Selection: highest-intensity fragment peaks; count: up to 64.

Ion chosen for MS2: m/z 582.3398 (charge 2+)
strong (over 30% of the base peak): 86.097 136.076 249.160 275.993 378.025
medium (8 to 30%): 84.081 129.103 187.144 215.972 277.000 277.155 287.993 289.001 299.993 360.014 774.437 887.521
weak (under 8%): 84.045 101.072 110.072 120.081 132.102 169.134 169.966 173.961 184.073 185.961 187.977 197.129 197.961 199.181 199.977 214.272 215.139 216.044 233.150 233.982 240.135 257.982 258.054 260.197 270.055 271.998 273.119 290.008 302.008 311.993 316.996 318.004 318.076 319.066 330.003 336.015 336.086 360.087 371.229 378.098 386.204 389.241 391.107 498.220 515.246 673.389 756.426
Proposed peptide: YLITGNLEKL
How sure: confident, 99%
Formula: C54H90N12O16
Precursor error: +4.5 ppm
Cleavages seen: 6 of 9
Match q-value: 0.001
Protein match: Coatomer subunit alpha (COPA, P53621)
Taxon: Homo sapiens
Neutral mass: 1162.665 Da
Order taken from the database: Y1-L2, G5-L7
Fragment annotation:
132.102	y1
260.197	y2
389.241	y3
673.389	y6
774.437	y7
887.521	y8
277.155	b2
371.229	y3-H2O
756.426	y7-H2O
249.160	a2
273.119	int. TGN
386.204	int. ITGN
84.045	immonium E-H2O
84.081	immonium K-NH3
86.097	immonium L/I
136.076	immonium Y

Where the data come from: The sample comes from Homo sapiens. Sample conditions: strain: HAP1; material: cultured cells; extract: HLA class I immunopeptides (W6/32 immunoprecipitation). The workflow contained no protease digestion step. Fragmentation was carried out by HCD, with Q Exactive HF as the instrument.